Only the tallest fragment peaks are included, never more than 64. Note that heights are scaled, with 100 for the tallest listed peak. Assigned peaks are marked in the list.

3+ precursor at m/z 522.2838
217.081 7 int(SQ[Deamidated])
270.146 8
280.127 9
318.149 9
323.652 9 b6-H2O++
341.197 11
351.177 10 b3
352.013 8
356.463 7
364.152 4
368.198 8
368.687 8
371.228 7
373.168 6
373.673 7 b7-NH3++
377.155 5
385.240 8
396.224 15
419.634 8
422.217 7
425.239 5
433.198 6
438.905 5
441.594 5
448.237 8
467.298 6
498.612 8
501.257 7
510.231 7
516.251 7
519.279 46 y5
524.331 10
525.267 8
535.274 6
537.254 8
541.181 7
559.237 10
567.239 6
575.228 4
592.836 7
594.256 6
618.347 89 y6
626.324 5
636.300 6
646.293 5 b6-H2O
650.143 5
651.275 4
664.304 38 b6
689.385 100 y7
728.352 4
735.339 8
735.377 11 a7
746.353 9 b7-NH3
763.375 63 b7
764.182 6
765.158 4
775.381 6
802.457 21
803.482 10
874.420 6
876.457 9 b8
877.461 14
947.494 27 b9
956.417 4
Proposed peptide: VNHPSQ[Deamidated]VLAVGDTVK
Confidence: probable
Close rivals: VN[Deamidated]HPSQVLAVGDTVK, unlikely
These differ only in where the modification sits.
Chemical formula: C68H113N19O23 | Calculated monoisotopic mass: 1563.8257 Da | Bond coverage: 6 of 14 | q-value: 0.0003 | Protein's organism: Caulobacter vibrioides | Measured neutral mass: 1563.830 Da | Order taken from the database: V1-H3, P4-Q6, G11-K15

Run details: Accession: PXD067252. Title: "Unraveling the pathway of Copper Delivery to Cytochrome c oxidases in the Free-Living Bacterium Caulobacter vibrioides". Derived from Caulobacter vibrioides NA1000. Sample conditions: strain: NA1000; material: whole cells. The peptides come from proteins digested with trypsin. Spectra were acquired on timsTOF Pro.